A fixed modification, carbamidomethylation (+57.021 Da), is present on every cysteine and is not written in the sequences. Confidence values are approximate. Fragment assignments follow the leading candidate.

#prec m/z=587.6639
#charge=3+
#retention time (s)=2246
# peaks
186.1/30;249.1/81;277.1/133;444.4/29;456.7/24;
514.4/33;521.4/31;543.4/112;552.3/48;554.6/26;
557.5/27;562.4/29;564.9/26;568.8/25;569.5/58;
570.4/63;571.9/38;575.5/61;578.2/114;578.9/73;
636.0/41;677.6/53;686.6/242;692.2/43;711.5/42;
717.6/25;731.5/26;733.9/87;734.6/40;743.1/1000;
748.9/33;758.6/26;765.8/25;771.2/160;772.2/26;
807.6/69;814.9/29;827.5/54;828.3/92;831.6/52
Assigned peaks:
  717.6 y6
  831.6 y7
  521.4 y9 2+
  571.9 y10 2+
  636.0 y11 2+
  686.6 y12 2+
  743.1 y13 2+
  807.6 y14 2+
  277.1 b2
  733.9 y13-H2O 2+
  249.1 a2
First choice: FEITKTPINTENIIK, 99%
Mods: none | Chemical formula: C80H133N19O25 | Explained intensity: 56% | Bonds covered: 8 of 14 | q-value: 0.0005 | Neutral mass: 1759.970 Da | Order taken from the database: P7-I8, T10-K15

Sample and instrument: The sample material stems from Bacillus subtilis subsp. subtilis str. 168. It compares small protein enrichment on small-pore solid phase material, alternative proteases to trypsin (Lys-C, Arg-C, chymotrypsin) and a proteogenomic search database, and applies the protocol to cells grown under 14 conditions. Enzymatic digestion was performed using trypsin. Fragmentation: CID. Fragment tolerance: 0.5 m/z.